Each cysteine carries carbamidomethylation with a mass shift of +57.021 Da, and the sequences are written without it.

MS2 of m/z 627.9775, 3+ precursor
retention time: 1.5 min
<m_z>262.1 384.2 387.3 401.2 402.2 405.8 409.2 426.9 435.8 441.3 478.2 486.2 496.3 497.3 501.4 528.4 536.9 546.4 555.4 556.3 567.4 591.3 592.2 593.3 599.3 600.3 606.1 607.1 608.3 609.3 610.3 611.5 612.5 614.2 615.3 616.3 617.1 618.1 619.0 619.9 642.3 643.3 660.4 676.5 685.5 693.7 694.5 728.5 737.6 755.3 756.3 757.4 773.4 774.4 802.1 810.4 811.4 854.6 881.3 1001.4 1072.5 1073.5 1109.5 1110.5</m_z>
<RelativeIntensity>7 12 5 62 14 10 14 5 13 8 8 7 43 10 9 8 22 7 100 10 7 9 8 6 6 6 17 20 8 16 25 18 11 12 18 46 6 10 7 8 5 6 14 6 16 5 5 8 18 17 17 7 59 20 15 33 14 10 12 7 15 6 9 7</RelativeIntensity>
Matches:
* QPSSLFIPMAWQSFSR (prob. 0.99)
Chemical formula: C87H128N22O23S | Cleavages seen: 10 of 15 | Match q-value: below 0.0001 | Residues whose order the peaks leave open: Q1-L5, W11-Q12
Peak identities: y2 +SR 262.1; y3 +F 409.2; y4 +S 496.3; y6 +WQ 810.4; y6^2+ 405.8; y7 +A 881.3; y7^2+ 441.3; y9 +PM 1109.5; y9^2+ 555.4; y11^2+ +FI 685.5; b6 660.4; b7 +I 773.4; b8^2+ +P 435.8; b9 +M 1001.4; b9^2+ 501.4; b10 +A 1072.5; b10^2+ 536.9; b13^2+ +WQS 737.6; b15^2+ +FS 854.6; y4-18 478.2; y9-18^2+ 546.4; y11-18^2+ 676.5; b6-18 642.3; b6-17 643.3; b8-18^2+ 426.9; b13-18^2+ 728.5; b14-18^2+ 802.1; y4 13C 497.3; b7 13C 774.4; y6 13C 811.4; b10 13C 1073.5; y9 13C 1110.5

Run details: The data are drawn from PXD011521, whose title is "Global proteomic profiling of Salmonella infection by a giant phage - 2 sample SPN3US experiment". For digestion, trypsin was used. The instrument in this experiment was LTQ Orbitrap Velos. The fragment scans are low resolution (about ±0.5 m/z).